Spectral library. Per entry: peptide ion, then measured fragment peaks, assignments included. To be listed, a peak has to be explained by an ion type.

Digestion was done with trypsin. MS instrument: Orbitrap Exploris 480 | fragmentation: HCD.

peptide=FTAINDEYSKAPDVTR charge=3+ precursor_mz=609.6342
* 120.081	100 imm(F)
* 136.076	9 imm(Y)
* 145.097	4 int TA-CO
* 157.133	11 int AI-CO
* 173.092	5 int TA
* 175.119	10 y1
* 185.128	6 int AI
* 221.128	56 a2
* 230.077	5 int ND
* 231.112	26 b2-H2O
* 249.123	27 b2
* 294.162	3 y5++
* 302.150	21 b3-H2O
* 320.160	5 b3
* 359.121	5 int NDE
* 375.235	10 y3
* 583.293	4 y10++
* 587.315	31 y5
* 640.811	7 y11++
* 658.351	27 y6
* 689.320	5 y12-NH3++
* 697.830	35 y12++
* 754.372	27 y13++
* 786.444	8 y7
* 789.891	66 y14++
* 831.410	4 y15-H2O++
* 840.411	27 y15++
* 873.480	19 y8
* 1036.541	13 y9
* 1165.579	4 y10
ID confidence: 99%